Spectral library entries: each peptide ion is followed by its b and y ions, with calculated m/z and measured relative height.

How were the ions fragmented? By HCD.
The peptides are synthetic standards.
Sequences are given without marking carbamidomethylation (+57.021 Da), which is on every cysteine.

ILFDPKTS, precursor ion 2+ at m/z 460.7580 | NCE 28
106.050 = 20 [y1]
207.098 = 20 [y2]
227.175 = 340 [b2]
335.193 = 50 [y3]
347.674 = 10 [y6^2]
404.216 = 10 [y7^2]
432.245 = 1000 [y4]
489.271 = 20 [b4]
547.272 = 110 [y5]
694.341 = 490 [y6]
807.425 = 200 [y7]

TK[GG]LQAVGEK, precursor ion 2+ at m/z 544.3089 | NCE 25
147.113 = 180 [y1]
276.155 = 30 [y2]
333.177 = 270 [y3]
344.193 = 360 [b2]
432.245 = 90 [y4]
457.277 = 140 [b3]
493.785 = 160 [y8^2]
503.282 = 180 [y5]
585.336 = 60 [b4]
631.341 = 240 [y6]
656.373 = 60 [b5]
744.425 = 1000 [y7]
755.441 = 150 [b6]
812.462 = 20 [b7]
986.563 = 30 [y8]

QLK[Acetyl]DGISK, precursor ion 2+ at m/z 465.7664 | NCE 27
147.113 = 270 [y1]
234.145 = 770 [y2]
242.150 = 120 [b2]
345.195 = 410 [y6^2]
347.229 = 50 [y3]
401.737 = 100 [y7^2]
404.250 = 480 [y4]
412.255 = 40 [b3]
519.277 = 1000 [y5]
527.282 = 20 [b4]
689.383 = 770 [y6]
784.420 = 40 [b7]
802.467 = 120 [y7]

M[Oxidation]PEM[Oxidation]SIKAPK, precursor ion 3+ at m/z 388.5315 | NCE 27
147.113 = 160 [y1]
222.152 = 80 [y4^2]
244.166 = 330 [y2]
245.095 = 30 [b2]
278.694 = 30 [y5^2]
315.203 = 270 [y3]
322.211 = 20 [y6^2]
374.138 = 70 [b3]
395.728 = 200 [y7^2]
443.298 = 240 [y4]
460.250 = 200 [y8^2]
508.776 = 1000 [y9^2]
521.173 = 10 [b4]
556.382 = 30 [y5]
608.205 = 30 [b5]
643.414 = 90 [y6]
790.449 = 70 [y7]
919.492 = 40 [y8]

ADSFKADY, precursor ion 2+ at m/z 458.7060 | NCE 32
182.081 = 620 [y1]
187.071 = 1000 [b2]
274.103 = 140 [b3]
297.108 = 130 [y2]
496.240 = 950 [y4]
549.267 = 720 [b5]
620.304 = 70 [b6]
643.309 = 400 [y5]
730.341 = 560 [y6]
735.331 = 120 [b7]
845.368 = 230 [y7]